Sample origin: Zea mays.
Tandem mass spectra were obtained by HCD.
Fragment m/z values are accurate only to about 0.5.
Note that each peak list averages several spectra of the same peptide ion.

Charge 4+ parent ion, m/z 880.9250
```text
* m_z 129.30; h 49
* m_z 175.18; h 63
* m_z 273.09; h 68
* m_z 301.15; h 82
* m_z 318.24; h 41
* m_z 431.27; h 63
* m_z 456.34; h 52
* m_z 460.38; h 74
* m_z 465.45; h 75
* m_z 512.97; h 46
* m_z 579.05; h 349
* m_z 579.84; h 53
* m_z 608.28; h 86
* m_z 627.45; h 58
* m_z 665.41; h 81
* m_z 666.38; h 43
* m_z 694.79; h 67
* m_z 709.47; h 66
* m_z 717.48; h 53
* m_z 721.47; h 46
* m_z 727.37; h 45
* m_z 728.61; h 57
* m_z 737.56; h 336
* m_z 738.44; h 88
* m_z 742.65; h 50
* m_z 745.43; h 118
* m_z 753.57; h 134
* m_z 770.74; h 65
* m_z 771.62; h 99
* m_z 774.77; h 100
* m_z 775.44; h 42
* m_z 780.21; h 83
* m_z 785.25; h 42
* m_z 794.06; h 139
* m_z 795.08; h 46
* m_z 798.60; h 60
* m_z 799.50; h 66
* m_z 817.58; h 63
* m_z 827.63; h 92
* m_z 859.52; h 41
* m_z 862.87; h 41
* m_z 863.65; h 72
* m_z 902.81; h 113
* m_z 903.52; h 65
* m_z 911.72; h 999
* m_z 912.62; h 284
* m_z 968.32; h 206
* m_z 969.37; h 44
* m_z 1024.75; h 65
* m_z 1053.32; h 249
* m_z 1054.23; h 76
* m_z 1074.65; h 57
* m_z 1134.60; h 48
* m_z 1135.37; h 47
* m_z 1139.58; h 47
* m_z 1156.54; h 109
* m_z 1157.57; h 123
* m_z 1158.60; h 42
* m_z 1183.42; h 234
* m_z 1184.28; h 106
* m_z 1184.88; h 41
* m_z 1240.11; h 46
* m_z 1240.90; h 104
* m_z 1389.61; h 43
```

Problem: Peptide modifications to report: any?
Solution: No.

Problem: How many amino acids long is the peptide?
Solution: It contains 31 residues.

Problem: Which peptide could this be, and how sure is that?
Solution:
1. HYYGSHPSINPYGIIPAGPNIDYNAPHDRER - 99%

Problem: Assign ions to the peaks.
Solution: 175.18 (y(1)) | 460.38 (y(3)) | 1157.57 (y(9)) | 827.63 (y(14)²⁺) | 862.87 (y(15)²⁺) | 911.72 (y(16)²⁺) | 968.32 (y(17)²⁺) | 1024.75 (y(18)²⁺) | 1053.32 (y(19)²⁺) | 1134.60 (y(20)²⁺) | 1183.42 (y(21)²⁺) | 1240.11 (y(22)²⁺) | 301.15 (b(2)) | 608.28 (b(5)) | 745.43 (b(6)) | 1156.54 (b(10)) | 579.05 (b(10)²⁺) | 627.45 (b(11)²⁺) | 737.56 (b(13)²⁺) | 794.06 (b(14)²⁺) | 727.37 (b(6)-H2O) | 273.09 (a(2)) | 1158.60 (y(9) 13C)

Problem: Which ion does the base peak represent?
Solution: The ion at m/z 911.72 is y(16)²⁺, corresponding to the last 16 residues (PAGPNIDYNAPHDRER), charge 2+.

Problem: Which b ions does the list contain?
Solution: b2, b5, b6, b10, b11, b13 and b14.

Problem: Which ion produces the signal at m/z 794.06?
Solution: Ion b(14)²⁺ is the peak at m/z 794.06: the first 14 residues (HYYGSHPSINPYGI), charge 2+.

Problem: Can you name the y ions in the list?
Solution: y1, y3, y9, y14, y15, y16, y17, y18, y19, y20, y21 and y22.